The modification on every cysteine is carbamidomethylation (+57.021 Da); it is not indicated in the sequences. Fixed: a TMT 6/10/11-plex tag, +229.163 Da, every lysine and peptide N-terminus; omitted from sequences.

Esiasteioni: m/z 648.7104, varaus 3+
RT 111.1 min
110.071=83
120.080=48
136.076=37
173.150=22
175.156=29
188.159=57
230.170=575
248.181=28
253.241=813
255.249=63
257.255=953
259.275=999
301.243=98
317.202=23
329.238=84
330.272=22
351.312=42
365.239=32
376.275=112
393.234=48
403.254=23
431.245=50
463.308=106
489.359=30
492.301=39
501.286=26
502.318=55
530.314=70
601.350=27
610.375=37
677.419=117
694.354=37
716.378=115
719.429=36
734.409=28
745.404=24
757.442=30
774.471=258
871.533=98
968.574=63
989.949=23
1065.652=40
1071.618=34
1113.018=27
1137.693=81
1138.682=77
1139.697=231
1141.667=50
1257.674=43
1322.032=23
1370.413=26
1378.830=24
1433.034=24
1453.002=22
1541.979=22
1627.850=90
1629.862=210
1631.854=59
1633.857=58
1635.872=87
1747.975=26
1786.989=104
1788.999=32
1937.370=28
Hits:
1. SNVADKNFFSK | probable, 90%
Modifications: only the fixed ones
Error: +0.4 ppm
Bond coverage: 9 of 10
Protein: Neutral alpha-glucosidase AB (MGAL_10B088361, A0A8B6E2Z9)
Residues the ladder does not order: K6-N7
Interpreted peaks: 376.275 (y1); 463.308 (y2); 610.375 (y3); 757.442 (y4); 317.202 (b1); 431.245 (b2); 530.314 (b3); 601.350 (b4); 716.378 (b5); 403.254 (a2); 502.318 (a3); 120.080 (F immonium); 230.170 (whole tag)

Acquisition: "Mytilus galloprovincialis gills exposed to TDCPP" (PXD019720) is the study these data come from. The sample was taken from Mytilus galloprovincialis. Conditions of this sample: run type: fraction series; material: gills; mixed conditions: control, solvent control (acetone) and TDCPP 10 µg/L at 7 and 28 days; extract: high pH reversed-phase peptide fraction; fraction: fraction 7. The protease used was trypsin. Source instrument: LTQ Orbitrap Elite.